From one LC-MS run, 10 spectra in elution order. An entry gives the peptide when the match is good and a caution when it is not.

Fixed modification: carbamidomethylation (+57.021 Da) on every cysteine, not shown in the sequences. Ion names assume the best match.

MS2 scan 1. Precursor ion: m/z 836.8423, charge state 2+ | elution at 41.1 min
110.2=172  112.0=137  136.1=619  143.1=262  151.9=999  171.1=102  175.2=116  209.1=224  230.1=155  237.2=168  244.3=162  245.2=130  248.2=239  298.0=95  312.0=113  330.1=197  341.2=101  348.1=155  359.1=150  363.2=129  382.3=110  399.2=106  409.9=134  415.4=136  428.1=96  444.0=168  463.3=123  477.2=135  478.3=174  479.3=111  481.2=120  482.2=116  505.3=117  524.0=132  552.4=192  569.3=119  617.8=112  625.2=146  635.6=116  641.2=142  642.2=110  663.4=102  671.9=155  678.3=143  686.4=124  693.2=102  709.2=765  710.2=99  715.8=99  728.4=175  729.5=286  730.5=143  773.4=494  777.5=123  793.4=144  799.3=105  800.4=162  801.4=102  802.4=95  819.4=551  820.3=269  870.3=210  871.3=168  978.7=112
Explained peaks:
136.1 → immonium Y
143.1 → a2
171.1 → b2
248.2 → y2
363.2 → y3
382.3 → b4-H2O
478.3 → y4
625.2 → b6-H2O
641.2 → y5
728.4 → y6
799.3 → y7
870.3 → y8
Top candidate: GLNDENCAASYDDTK, 99%
Modified residues: only the fixed ones | Precursor error: +1.1 ppm | Bond coverage: 8 of 14 | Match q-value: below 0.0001 | Measured neutral mass: 1671.670 Da

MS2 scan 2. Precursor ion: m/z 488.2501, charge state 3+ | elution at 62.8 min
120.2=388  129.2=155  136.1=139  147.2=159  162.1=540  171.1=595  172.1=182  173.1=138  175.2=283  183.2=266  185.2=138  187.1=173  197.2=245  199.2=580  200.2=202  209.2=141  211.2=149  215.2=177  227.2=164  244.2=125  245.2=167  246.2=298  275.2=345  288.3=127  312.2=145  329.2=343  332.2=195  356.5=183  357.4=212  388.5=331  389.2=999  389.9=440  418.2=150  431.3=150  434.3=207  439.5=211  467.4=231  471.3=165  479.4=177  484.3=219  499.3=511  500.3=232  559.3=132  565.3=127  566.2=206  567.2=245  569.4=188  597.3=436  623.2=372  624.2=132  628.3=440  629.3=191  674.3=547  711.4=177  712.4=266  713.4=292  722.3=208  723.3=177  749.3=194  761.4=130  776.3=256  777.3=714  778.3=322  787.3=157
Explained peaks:
136.1 → immonium Y
175.2 → y1
312.2 → y3-NH3 or b6²⁺
329.2 → y3
332.2 → b3
418.2 → b8²⁺
499.3 → y5
500.3 → y5 M+1
566.2 → b5
623.2 → b6
624.2 → b6 M+1
628.3 → y6
629.3 → y6 M+1
722.3 → b7
Top candidate: SPM[Oxidation]YAGVIEGIGPR, 90%
Modified residues: oxidation on M3 | Precursor error: -0.1 ppm | Bond coverage: 8 of 13 | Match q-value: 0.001 | Measured neutral mass: 1461.728 Da

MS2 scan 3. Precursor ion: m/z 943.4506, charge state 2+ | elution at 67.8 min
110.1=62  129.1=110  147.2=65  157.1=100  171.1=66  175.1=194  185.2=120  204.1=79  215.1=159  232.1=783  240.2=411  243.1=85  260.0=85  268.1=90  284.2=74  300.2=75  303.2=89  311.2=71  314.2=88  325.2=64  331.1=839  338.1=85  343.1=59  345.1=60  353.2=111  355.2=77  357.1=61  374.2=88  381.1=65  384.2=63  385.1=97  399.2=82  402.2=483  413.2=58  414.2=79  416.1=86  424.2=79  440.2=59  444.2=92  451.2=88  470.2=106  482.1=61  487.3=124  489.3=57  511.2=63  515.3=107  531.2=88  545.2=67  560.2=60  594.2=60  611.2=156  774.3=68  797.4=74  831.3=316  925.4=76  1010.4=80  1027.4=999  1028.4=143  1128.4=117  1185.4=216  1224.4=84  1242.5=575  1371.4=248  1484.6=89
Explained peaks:
157.1 → y1-H2O
175.1 → y1
204.1 → a2
232.1 → b2
303.2 → a3
331.1 → b3
338.1 → y2
374.2 → a4
384.2 → b4-H2O
385.1 → b4-NH3
402.2 → b4
451.2 → y3
487.3 → a5
515.3 → b5
594.2 → y4-NH3
611.2 → y4
774.3 → y5
831.3 → y6
1010.4 → y8-NH3
1027.4 → y8
1028.4 → y8 M+1
1128.4 → y9
1185.4 → y10
1224.4 → y11-H2O
1242.5 → y11
1371.4 → y12
1484.6 → y13
Top candidate: ACVALEGGTPVGYCLYR, 99%
Modified residues: only the fixed ones | Precursor error: +0.2 ppm | Bond coverage: 14 of 16 | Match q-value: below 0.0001 | Measured neutral mass: 1884.887 Da

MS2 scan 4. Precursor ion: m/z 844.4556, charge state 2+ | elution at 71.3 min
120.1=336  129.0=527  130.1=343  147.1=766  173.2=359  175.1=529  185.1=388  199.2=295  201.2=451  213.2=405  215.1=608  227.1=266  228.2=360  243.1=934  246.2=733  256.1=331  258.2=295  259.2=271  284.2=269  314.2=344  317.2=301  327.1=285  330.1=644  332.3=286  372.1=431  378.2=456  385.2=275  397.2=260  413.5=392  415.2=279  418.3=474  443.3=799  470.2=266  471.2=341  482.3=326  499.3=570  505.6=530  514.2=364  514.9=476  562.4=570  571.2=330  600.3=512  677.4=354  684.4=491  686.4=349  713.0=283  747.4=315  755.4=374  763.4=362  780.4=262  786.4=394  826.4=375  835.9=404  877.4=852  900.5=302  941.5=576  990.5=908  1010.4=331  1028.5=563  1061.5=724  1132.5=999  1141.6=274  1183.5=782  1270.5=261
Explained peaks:
175.1 → y1
215.1 → a2
243.1 → b2
372.1 → b3
385.2 → y3-NH3
415.2 → a4
443.3 → b4
499.3 → y4
600.3 → y5
763.4 → y6
877.4 → y7
990.5 → y8
1061.5 → y9
1132.5 → y10
Top candidate: IEEAIAALNYTPNIR, 99%
Modified residues: none | Precursor error: +1.5 ppm | Bond coverage: 11 of 14 | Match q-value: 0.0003 | Measured neutral mass: 1686.897 Da

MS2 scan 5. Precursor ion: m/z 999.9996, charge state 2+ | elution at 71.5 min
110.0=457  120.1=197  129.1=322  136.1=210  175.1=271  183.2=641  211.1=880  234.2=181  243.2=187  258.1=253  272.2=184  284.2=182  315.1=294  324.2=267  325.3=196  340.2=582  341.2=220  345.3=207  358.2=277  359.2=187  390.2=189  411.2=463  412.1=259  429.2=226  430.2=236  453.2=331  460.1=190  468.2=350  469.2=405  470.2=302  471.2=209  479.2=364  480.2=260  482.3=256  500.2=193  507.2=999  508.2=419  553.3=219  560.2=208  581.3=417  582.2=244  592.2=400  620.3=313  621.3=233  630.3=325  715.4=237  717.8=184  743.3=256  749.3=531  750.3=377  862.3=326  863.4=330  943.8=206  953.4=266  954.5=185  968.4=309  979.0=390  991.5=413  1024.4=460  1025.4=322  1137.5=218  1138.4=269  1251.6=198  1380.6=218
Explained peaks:
110.0 → immonium H
120.1 → immonium F
129.1 → y1-H2O
183.2 → a2
211.1 → b2
315.1 → y3-NH3
324.2 → b3
453.2 → b4
469.2 → y4
553.3 → a5
581.3 → b5
943.8 → y16²⁺
Top candidate: LPLEQINDAFELM[Oxidation]HQGK, 90%
Modified residues: oxidation on M13 | Precursor error: -1.7 ppm | Bond coverage: 6 of 16 | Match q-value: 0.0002 | Measured neutral mass: 1997.985 Da

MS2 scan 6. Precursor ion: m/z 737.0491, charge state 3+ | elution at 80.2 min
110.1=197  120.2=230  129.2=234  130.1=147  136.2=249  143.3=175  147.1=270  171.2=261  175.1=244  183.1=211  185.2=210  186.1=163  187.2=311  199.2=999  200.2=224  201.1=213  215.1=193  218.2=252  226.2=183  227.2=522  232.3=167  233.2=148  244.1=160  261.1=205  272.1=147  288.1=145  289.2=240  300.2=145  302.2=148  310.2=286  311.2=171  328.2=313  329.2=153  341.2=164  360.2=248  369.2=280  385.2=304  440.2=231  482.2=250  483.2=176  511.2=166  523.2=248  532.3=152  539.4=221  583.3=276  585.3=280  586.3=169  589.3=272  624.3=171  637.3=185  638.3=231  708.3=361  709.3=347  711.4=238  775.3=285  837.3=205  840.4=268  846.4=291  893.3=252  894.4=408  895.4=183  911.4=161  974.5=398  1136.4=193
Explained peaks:
110.1 → immonium H
175.1 → y1
185.2 → y3²⁺
215.1 → y2-NH3
232.3 → y2
369.2 → y3
482.2 → y4
583.3 → y5
585.3 → b10²⁺
711.4 → y6
840.4 → y7
893.3 → y8-H2O
894.4 → y8-NH3
895.4 → y8-NH3 M+1
911.4 → y8
Top candidate: QTLVRDDLLDEAEQTLHGR, 90%
Modified residues: none | Precursor error: +5.4 ppm | Bond coverage: 9 of 18 | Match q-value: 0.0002 | Measured neutral mass: 2208.125 Da

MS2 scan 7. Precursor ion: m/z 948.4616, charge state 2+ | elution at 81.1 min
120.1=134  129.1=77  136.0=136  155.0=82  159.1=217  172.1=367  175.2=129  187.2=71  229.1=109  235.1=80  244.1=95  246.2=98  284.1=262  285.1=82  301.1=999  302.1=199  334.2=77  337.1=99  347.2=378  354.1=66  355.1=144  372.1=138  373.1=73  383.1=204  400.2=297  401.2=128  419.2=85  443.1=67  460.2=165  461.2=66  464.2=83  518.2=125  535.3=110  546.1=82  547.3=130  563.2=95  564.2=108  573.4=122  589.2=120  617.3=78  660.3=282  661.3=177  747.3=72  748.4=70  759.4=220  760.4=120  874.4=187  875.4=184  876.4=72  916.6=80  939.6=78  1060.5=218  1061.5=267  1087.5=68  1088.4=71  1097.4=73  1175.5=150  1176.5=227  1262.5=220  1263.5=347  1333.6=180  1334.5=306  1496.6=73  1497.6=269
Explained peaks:
136.0 → immonium Y
155.0 → b2-NH3
159.1 → immonium W
172.1 → b2
175.2 → y1
229.1 → y2-NH3
246.2 → y2
284.1 → b3-NH3
301.1 → b3
347.2 → y3
372.1 → a4
383.1 → b4-NH3
400.2 → b4
443.1 → y4-NH3
460.2 → y4
461.2 → y4 M+1
546.1 → b5-NH3
563.2 → b5
573.4 → y5
617.3 → b6-NH3
660.3 → y6
759.4 → y7
760.4 → y7 M+1
874.4 → y8
939.6 → p-H2O²⁺
1060.5 → y9
1175.5 → y10
1262.5 → y11
1333.6 → y12
1496.6 → y13
Top candidate: GNEVYASDWDVSLITAR, 99%
Modified residues: none | Precursor error: +1.3 ppm | Bond coverage: 15 of 16 | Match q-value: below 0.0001 | Measured neutral mass: 1894.909 Da

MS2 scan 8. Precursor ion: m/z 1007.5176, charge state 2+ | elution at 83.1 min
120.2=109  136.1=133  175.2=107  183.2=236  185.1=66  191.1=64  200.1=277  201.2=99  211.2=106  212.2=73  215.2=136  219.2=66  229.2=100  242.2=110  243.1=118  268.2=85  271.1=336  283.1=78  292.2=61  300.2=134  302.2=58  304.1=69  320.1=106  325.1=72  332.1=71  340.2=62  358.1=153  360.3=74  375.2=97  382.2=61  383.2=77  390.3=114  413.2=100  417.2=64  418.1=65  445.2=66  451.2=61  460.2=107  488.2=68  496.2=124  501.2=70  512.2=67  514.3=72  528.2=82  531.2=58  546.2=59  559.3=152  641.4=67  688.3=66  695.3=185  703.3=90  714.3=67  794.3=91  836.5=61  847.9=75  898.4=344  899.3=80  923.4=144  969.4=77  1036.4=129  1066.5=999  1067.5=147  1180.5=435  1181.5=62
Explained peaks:
120.2 → immonium F
175.2 → y1
183.2 → b2-NH3
200.1 → b2
243.1 → a3
271.1 → b3
304.1 → y2
358.1 → y3-NH3
375.2 → y3
390.3 → a4
418.1 → b4
488.2 → y4
501.2 → b5-H2O
559.3 → y5
688.3 → y6
703.3 → b7-H2O
898.4 → y8
899.3 → y8 M+1
969.4 → y9
1066.5 → y10
1067.5 → y10 M+1
1180.5 → y11
1181.5 → y11 M+1
Top candidate: AQAFTDSLNPAPLEALAER, 99%
Modified residues: none | Precursor error: +1.9 ppm | Bond coverage: 13 of 18 | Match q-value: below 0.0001 | Measured neutral mass: 2013.021 Da

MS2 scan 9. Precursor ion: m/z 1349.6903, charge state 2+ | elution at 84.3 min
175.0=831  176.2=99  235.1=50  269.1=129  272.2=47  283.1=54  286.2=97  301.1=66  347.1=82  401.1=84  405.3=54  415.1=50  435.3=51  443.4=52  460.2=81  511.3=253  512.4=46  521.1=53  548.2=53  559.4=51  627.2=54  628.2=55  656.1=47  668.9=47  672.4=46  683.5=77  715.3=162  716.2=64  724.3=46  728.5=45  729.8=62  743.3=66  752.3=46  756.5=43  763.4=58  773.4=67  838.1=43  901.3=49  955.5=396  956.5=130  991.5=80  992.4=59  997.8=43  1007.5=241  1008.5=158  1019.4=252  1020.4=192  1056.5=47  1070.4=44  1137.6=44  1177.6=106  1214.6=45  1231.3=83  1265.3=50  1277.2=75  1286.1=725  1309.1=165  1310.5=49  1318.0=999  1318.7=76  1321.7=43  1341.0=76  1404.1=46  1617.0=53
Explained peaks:
175.0 → y1
269.1 → b2-NH3
272.2 → y2-H2O
286.2 → b2
347.1 → y3
460.2 → y4
511.3 → a5
521.1 → b5-H2O
559.4 → y5
672.4 → y6
773.4 → y7
991.5 → a9
1007.5 → y9
1008.5 → y9 M+1
1019.4 → b9
1020.4 → b9 M+1
1177.6 → y11
Top candidate: ERPGVM[Oxidation]FADM[Oxidation]ELIGIPHTIVIGDR, 45%; ERPGVM[Oxidation]FADM[Oxidation]ELIGIPHTIVLGDR, 45%
Mass alone cannot separate the I and L versions.
Measured neutral mass: 2697.366 Da

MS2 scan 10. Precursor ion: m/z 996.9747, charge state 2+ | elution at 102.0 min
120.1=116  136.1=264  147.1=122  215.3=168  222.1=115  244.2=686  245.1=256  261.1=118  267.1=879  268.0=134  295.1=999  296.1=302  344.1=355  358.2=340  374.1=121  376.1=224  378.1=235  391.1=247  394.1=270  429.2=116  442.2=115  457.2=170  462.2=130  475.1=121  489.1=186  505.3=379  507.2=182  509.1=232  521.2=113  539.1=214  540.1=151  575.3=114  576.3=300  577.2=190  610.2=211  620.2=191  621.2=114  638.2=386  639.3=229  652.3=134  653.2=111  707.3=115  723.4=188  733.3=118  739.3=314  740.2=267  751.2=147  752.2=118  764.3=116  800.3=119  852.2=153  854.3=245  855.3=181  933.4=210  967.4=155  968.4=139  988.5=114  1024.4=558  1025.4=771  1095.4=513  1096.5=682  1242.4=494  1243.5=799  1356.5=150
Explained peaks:
120.1 → immonium F
136.1 → immonium Y
147.1 → y1
244.2 → y2
267.1 → a2
295.1 → b2
374.1 → y3-NH3
376.1 → b3-H2O
391.1 → y3
394.1 → b3
505.3 → y4
509.1 → b4
576.3 → y5
610.2 → a5
620.2 → b5-H2O
638.2 → b5
733.3 → b6-H2O
739.3 → y6
751.2 → b6
800.3 → y14²⁺
854.3 → y7
967.4 → y8
1024.4 → y9
1095.4 → y10
1242.4 → y11
Top candidate: MYVDEIFAGLDYANFPK, 99%
Modified residues: none | Precursor error: +0.5 ppm | Bond coverage: 15 of 16 | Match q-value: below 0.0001 | Measured neutral mass: 1991.935 Da

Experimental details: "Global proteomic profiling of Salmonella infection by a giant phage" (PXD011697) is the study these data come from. Sample from Salmonella phage SPN3US. Sample details: material: cells; medium: M9CA medium with glucose. Cleaved with trypsin. The data come from Orbitrap Fusion Lumos. Fragment m/z values are accurate only to about 0.5.